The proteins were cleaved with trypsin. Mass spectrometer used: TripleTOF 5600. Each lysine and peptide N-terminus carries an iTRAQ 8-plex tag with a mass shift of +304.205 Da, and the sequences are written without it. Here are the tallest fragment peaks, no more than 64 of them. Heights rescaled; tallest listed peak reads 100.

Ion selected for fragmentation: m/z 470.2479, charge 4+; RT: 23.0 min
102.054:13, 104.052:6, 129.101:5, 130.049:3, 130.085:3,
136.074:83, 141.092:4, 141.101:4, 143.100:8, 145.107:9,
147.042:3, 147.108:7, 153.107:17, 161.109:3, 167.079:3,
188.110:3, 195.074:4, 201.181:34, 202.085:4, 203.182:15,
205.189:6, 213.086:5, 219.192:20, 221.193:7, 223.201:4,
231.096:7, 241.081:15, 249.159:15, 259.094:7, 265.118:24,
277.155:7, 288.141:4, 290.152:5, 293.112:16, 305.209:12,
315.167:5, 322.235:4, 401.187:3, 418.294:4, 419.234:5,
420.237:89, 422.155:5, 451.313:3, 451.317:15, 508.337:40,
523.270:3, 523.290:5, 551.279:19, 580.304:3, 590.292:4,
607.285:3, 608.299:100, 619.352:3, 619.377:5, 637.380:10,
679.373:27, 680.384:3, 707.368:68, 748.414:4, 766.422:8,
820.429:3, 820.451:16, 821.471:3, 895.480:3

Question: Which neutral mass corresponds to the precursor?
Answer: By the relation M = (m/z − 1.00728) × 4, M is 1876.962 Da.

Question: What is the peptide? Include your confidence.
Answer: DMGVIYEEEGK (confidence 0.99)

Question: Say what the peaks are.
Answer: y1 at 451.317, y2 at 508.337, y3 at 637.380, y4 at 766.422, b1 at 420.237, b2 at 551.279, b3 at 608.299, b4 at 707.368, b5 at 820.451, y4-H2O at 748.414, b3-H2O at 590.292, a3 at 580.304, a4 at 679.373, EE-CO internal at 231.096, EE-H2O internal at 241.081, IY-CO internal at 249.159, EE internal at 259.094, YE-CO internal at 265.118, IY internal at 277.155, YE internal at 293.112, YEE internal at 422.155, E immonium at 102.054, M immonium at 104.052, Y immonium at 136.074, cleaved tag at 305.209

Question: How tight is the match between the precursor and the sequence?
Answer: Calc. m/z 470.2498, error -4.1 ppm.